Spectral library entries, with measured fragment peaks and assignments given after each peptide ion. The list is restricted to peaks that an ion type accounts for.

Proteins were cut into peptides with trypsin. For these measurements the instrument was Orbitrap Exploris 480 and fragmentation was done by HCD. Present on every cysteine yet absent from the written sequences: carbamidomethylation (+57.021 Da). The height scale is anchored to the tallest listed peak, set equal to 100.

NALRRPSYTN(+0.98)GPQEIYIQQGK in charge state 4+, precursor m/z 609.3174
(129.10) 9 y1-18
(130.09) 4 y1-17
(136.08) 34 imm. Y
(147.11) 4 y1
(186.12) 2 y2-18
(204.13) 6 y2
(226.12) 8 internal PQ
(242.15) 3 internal IQ
(249.16) 11 internal IY-28
(257.12) 3 internal QQ
(277.15) 5 internal IY
(287.17) 2 y5^2+
(314.18) 6 y3-18
(315.17) 9 y3-17
(332.19) 12 y3
(355.16) 2 internal PQE
(368.70) 4 y6^2+
(405.21) 4 internal YIQ
(442.24) 7 y4-18
(443.22) 16 y4-17
(443.56) 2 b12^3+
(460.25) 16 y4
(529.26) 3 b14^3+
(530.29) 4 b9^2+
(573.33) 30 y5
(587.80) 80 b10^2+
(607.31) 13 b11-18^2+
(616.31) 100 b11^2+
(664.84) 6 b12^2+
(719.37) 4 y6-17
(720.36) 3 b13-17^2+
(728.87) 41 b13^2+
(736.40) 59 y6
(784.87) 7 b14-17^2+
(793.39) 77 b14^2+
(841.42) 3 b15-17^2+
(849.48) 11 y7
(849.93) 12 b15^2+
(931.46) 4 b16^2+
(978.53) 7 y8
Estimated confidence: 0.95

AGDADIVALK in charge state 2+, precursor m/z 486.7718
(129.07) 100 b2
(129.10) 24 y1-18
(130.09) 18 y1-17
(145.06) 8 internal GD-28
(147.11) 45 y1
(159.08) 29 internal DA-28
(173.06) 12 internal GD
(187.07) 16 internal DA
(201.12) 8 internal DI-28
(213.16) 4 internal IV
(229.12) 8 internal DI
(242.19) 6 y2-18
(244.09) 99 b3
(260.20) 36 y2
(284.20) 14 internal IVA
(287.13) 15 a4
(300.16) 14 internal ADI
(302.10) 22 internal DAD
(315.13) 6 b4
(328.19) 18 internal DIV
(331.23) 70 y3
(359.12) 12 internal GDAD
(399.22) 34 internal ADIV
(412.15) 9 b5-18
(415.18) 16 internal DADI
(430.16) 10 b5
(430.30) 42 y4
(442.25) 6 y9-18^2+
(543.24) 6 b6
(543.39) 45 y5
(642.31) 11 b7
(658.41) 81 y6
(729.45) 61 y7
(826.47) 4 y8-18
(844.48) 52 y8
(883.49) 8 y9-18
(901.50) 74 y9
Estimated confidence: 0.99

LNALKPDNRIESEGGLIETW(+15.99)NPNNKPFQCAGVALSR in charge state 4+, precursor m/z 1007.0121
(159.09) 12 imm. W
(228.13) 28 b2
(242.19) 7 internal LK
(299.17) 66 b3
(384.26) 12 a4
(412.25) 14 b4
(446.27) 7 y4
(454.24) 12 internal PNNK
(602.36) 9 y6
(603.31) 7 y11^2+
(667.36) 12 y12^2+
(724.38) 11 y13^2+
(752.43) 8 b7
(821.41) 9 y15-17^2+
(829.92) 30 y15^2+
(830.42) 35 y15^2+ isotope
(833.43) 13 y8
(854.45) 9 b16^2+
(886.95) 7 y16^2+
(911.00) 12 b17^2+
(961.50) 7 y9
(975.52) 12 b18^2+
(978.98) 15 y17-18^2+
(1002.76) 22 p-17^4+
(1003.01) 28 p-17^4+ isotope
(1026.04) 7 b19^2+
(1091.87) 14 y29^3+
(1162.56) 38 y31^3+
(1162.90) 89 y31^3+ isotope
(1184.09) 21 b21^2+
(1184.60) 34 b21^2+ isotope
(1205.26) 11 y32^3+
(1205.60) 100 y11
(1242.97) 8 y33^3+
(1266.64) 8 y34^3+
(1410.71) 11 b25^2+
(1658.86) 7 y15
Estimated confidence: 0.90